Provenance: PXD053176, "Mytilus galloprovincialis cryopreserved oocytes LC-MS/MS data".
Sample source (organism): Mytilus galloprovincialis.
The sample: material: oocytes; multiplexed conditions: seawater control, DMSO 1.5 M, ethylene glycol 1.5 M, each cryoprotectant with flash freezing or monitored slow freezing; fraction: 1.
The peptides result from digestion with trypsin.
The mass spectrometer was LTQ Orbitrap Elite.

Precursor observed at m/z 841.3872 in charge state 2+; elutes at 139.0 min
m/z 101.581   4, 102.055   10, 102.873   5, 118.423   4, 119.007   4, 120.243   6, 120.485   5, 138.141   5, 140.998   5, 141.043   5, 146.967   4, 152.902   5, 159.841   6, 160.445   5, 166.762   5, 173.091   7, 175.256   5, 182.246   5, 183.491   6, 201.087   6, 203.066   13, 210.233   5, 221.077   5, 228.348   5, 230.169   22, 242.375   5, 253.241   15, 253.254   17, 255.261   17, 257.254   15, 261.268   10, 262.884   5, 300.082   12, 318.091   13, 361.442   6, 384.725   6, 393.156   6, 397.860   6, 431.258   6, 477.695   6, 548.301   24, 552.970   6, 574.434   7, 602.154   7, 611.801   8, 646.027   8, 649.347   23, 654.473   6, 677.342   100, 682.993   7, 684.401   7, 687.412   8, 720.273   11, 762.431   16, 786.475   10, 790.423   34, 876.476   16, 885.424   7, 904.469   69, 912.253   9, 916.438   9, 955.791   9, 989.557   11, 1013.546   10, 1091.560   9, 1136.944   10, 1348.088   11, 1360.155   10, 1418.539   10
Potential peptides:
1. (+229.16)-FGNEINLEAEDDS - 90%
Formula: C68[13C]4H109N16[15N]O29
Monoisotopic mass: 1680.7682 Da
Error: -4.9 ppm
Matched intensity: 45%
Bonds covered: 5 of 12
From protein: Prefoldin subunit 4 (MGAL_10B009946, A0A8B6GKW9)
Position in protein: 96-108
Taxon: Mytilus galloprovincialis
Precursor neutral mass: 1680.760 Da
What each peak is: {"102.055": "immonium E", "203.066": "y2-H2O", "221.077": "y2", "230.169": "cleaved tag", "318.091": "y3-H2O", "548.301": "b3", "649.347": "a4", "677.342": "b4", "762.431": "a5", "790.423": "b5", "876.476": "a6", "904.469": "b6"}